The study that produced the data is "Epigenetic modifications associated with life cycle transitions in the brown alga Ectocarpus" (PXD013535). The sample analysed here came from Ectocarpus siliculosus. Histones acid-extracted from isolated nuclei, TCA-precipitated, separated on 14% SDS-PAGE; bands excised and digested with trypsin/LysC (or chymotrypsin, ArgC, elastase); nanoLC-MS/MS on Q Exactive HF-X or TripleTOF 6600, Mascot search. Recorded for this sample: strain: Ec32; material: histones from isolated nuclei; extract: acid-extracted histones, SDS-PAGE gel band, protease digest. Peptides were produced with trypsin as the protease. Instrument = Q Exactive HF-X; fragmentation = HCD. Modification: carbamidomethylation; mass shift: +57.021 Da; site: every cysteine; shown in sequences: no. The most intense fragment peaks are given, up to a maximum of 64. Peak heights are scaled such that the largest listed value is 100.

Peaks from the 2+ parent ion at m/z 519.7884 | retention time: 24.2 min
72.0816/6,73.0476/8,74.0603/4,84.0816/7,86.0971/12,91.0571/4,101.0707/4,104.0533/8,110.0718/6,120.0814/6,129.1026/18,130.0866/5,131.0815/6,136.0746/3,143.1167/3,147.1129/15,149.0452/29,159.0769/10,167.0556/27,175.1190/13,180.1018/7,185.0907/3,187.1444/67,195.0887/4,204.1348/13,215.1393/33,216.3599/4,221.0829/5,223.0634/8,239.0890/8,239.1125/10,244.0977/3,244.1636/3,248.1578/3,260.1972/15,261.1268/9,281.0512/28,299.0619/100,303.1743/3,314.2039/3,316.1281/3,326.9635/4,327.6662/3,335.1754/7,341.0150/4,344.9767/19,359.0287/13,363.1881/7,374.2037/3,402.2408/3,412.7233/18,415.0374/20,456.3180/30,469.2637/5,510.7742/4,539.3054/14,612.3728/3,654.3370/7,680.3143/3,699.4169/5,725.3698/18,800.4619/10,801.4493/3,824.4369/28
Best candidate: TIVADHVQR - very strong
Formula: C44H75N15O14; Intensity explained: 33%; Cleavages seen: 7 of 8; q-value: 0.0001; Protein's organism: Ectocarpus siliculosus; Residues whose order the peaks leave open: H6-V7
Peak annotations:
72.0816/6 = imm. V,73.0476/8 = unassigned,74.0603/4 = a_1,84.0816/7 = unassigned,86.0971/12 = imm. L/I,91.0571/4 = unassigned,101.0707/4 = imm. Q,104.0533/8 = unassigned,110.0718/6 = imm. H,120.0814/6 = unassigned,129.1026/18 = unassigned,130.0866/5 = unassigned,131.0815/6 = unassigned,136.0746/3 = unassigned,143.1167/3 = unassigned,147.1129/15 = unassigned,149.0452/29 = unassigned,159.0769/10 = unassigned,167.0556/27 = unassigned,175.1190/13 = y_1,180.1018/7 = unassigned,185.0907/3 = unassigned,187.1444/67 = a_2,195.0887/4 = unassigned,204.1348/13 = unassigned,215.1393/33 = b_2,216.3599/4 = unassigned,221.0829/5 = unassigned,223.0634/8 = unassigned,239.0890/8 = unassigned,239.1125/10 = unassigned,244.0977/3 = unassigned,244.1636/3 = unassigned,248.1578/3 = unassigned,260.1972/15 = unassigned,261.1268/9 = unassigned,281.0512/28 = unassigned,299.0619/100 = unassigned,303.1743/3 = y_2,314.2039/3 = b_3,316.1281/3 = unassigned,326.9635/4 = unassigned,327.6662/3 = y_5++,335.1754/7 = unassigned,341.0150/4 = unassigned,344.9767/19 = unassigned,359.0287/13 = unassigned,363.1881/7 = y_6++,374.2037/3 = unassigned,402.2408/3 = unassigned,412.7233/18 = y_7++,415.0374/20 = unassigned,456.3180/30 = unassigned,469.2637/5 = y_8++,510.7742/4 = unassigned,539.3054/14 = y_4,612.3728/3 = unassigned,654.3370/7 = y_5,680.3143/3 = unassigned,699.4169/5 = unassigned,725.3698/18 = y_6,800.4619/10 = unassigned,801.4493/3 = unassigned,824.4369/28 = y_7